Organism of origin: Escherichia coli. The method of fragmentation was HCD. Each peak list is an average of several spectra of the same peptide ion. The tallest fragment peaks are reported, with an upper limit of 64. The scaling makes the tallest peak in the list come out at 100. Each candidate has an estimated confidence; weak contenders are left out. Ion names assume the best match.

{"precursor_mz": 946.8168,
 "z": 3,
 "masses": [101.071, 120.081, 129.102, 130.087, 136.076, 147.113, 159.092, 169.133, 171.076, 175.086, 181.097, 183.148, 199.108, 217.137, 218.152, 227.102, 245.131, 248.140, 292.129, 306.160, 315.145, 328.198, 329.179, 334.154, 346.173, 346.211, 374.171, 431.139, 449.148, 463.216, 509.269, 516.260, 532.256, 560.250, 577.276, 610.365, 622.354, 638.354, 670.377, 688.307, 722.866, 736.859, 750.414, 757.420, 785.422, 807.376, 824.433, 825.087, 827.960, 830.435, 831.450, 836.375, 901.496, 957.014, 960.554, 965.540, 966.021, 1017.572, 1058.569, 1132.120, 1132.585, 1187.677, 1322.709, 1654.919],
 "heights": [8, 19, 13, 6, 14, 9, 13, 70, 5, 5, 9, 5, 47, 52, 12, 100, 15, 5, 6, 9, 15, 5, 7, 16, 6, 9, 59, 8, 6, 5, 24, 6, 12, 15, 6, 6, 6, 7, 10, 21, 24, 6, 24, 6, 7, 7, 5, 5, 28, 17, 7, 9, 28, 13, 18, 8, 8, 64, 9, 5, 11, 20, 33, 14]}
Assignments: y1 +K 147.113; y2 +A 218.152; y3 +Q 346.211; y4 +Y 509.269; y5 +I 622.354; y7 +GA 750.414; y9 +PI 960.554; y10 +G 1017.572; y12 +GL 1187.677; b2 +LM 245.131; y1-H2O 129.102; y1-NH3 130.087; y3-H2O 328.198; y3-NH3 329.179; a2 217.137; internal FPT 346.173; internal PEF 374.171; internal PEFW 560.250; internal PEFWQ 688.307; Q immonium 101.071; F immonium 120.081; Y immonium 136.076; W immonium 159.092
Possible identities:
#1 LMPEFWQFPTVSM[+57.0215]GLGPIGAIYQAK, highly likely, 85%
#2 none of these, less likely, 15%
Calculated monoisotopic mass: 2837.4285 Da
Matched intensity: 42%
Organism: Escherichia coli